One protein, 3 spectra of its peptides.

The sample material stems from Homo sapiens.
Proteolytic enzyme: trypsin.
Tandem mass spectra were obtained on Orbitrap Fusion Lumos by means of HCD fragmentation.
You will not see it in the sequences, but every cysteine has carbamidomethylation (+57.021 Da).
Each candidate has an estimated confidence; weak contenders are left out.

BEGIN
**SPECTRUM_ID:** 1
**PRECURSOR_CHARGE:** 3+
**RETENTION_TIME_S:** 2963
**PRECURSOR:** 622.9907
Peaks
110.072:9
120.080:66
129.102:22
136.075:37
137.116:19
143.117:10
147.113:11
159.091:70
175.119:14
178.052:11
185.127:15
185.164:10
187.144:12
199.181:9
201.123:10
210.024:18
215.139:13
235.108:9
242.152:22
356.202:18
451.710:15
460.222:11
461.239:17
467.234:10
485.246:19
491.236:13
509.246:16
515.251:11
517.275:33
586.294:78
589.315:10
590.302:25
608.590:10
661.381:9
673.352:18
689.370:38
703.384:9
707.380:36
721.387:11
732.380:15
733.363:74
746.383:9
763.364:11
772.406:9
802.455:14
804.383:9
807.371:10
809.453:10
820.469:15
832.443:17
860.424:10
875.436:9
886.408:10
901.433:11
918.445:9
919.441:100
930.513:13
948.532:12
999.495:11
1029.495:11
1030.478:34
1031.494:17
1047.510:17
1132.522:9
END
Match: ENK(+8)EVVLQWFTENSK(+8)
Match probability: 99%
Next best: none close
Ion assignments: 356.202 [y3 +NSK(+8)], 485.246 [y4 +E], 586.294 [y5 +T], 733.363 [y6 +F], 919.441 [y7 +W], 460.222 [y7^2+], 1047.510 [y8 +Q], 509.246 [b4], 707.380 [b6 +VV], 820.469 [b7 +L], 948.532 [b8 +Q], 137.116 [y1-H2O], 467.234 [y4-H2O], 901.433 [y7-H2O], 451.710 [y7-NH3^2+], 1029.495 [y8-H2O], 1030.478 [y8-NH3], 515.251 [y8-H2O^2+], 491.236 [b4-H2O], 590.302 [b5-H2O], 689.370 [b6-H2O], 802.455 [b7-H2O], 930.513 [b8-H2O], 242.152 [internal LQ], 120.080 [imm F], 159.091 [imm W]

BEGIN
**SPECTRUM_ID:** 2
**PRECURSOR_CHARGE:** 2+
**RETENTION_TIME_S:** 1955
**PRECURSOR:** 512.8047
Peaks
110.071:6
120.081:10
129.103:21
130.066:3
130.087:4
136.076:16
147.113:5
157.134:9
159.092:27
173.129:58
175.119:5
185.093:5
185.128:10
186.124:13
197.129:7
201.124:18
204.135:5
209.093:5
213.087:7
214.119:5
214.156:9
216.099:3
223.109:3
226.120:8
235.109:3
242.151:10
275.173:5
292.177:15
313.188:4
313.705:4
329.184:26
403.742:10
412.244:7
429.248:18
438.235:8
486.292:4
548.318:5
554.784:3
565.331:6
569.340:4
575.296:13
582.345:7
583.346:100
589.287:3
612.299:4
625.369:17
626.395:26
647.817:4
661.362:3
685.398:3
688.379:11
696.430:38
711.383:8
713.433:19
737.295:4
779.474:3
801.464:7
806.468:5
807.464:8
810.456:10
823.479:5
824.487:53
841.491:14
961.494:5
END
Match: SIQLPTTVR(+10)
Match probability: 99%
Next best: none close
Ion assignments: 185.128 [y1 +R(+10)], 486.292 [y4 +TTV], 583.346 [y5 +P], 292.177 [y5^2+], 696.430 [y6 +L], 824.487 [y7 +Q], 201.124 [b2 +SI], 329.184 [b3 +Q], 565.331 [y5-H2O], 807.464 [y7-NH3], 403.742 [y7-H2O^2+], 173.129 [a2], 214.156 [internal IQ-CO], 242.151 [internal IQ]

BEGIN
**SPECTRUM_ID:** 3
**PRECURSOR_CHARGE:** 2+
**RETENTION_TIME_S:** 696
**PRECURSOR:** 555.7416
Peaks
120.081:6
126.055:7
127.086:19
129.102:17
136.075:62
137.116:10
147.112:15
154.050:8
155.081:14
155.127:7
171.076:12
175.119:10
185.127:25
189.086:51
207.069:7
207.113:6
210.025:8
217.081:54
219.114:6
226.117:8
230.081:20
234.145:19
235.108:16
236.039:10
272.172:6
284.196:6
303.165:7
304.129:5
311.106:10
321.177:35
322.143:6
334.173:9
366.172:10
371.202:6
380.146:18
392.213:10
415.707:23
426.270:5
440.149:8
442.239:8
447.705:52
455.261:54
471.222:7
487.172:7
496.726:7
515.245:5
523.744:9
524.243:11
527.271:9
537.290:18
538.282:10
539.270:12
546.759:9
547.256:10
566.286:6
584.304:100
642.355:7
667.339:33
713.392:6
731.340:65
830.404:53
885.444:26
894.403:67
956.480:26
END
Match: SEYM(ox)EGNVR(+10)
Match probability: 99%
Next best: none close
Ion assignments: 185.127 [y1 +R(+10)], 284.196 [y2 +V], 455.261 [y4 +GN], 584.304 [y5 +E], 731.340 [y6 +M(ox)], 366.172 [y6^2+], 894.403 [y7 +Y], 447.705 [y7^2+], 217.081 [b2 +SE], 380.146 [b3 +Y], 667.339 [y6-CH4SO], 334.173 [y6-CH4SO^2+], 830.404 [y7-CH4SO], 415.707 [y7-CH4SO^2+], 189.086 [a2], 523.744 [p-CH4SO^2+], 311.106 [internal YM(ox)], 440.149 [internal EYM(ox)], 136.075 [imm Y], 524.243 [p-CH4SO^2+ M+1]

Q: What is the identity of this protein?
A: Aminopeptidase N (ANPEP, P15144).

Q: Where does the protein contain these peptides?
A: SEYMEGNVR (196-204), SIQLPTTVR (529-537), ENKEVVLQWFTENSK (953-967).

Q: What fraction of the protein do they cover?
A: The covered part amounts to 33 of 967 residues (3%).